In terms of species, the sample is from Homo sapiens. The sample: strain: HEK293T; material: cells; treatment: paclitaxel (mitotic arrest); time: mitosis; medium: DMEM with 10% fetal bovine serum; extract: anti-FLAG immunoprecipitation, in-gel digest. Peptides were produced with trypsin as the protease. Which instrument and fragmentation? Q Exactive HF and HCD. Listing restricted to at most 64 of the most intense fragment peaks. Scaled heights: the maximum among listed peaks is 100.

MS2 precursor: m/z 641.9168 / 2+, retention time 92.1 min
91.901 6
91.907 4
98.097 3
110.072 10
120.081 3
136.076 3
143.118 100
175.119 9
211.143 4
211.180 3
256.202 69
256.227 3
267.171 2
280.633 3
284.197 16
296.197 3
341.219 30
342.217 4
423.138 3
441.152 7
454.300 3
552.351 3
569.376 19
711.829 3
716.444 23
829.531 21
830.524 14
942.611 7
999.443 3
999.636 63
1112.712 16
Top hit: (cam)-LLGLLFPLLAR (75%) / something else (25%)
Neutral mass: 1281.819 Da
Peak identities: 120.08 Imm-F | 143.12 a1 | 175.12 y1 | 211.14 PL internal | 256.20 a2 | 284.20 b2 | 341.22 b3 | 342.22 y3-NH3 | 454.30 b4 | 552.35 y5-NH3 | 569.38 y5 | 716.44 y6 | 829.53 y7 | 942.61 y8 | 999.64 y9 | 1112.71 y10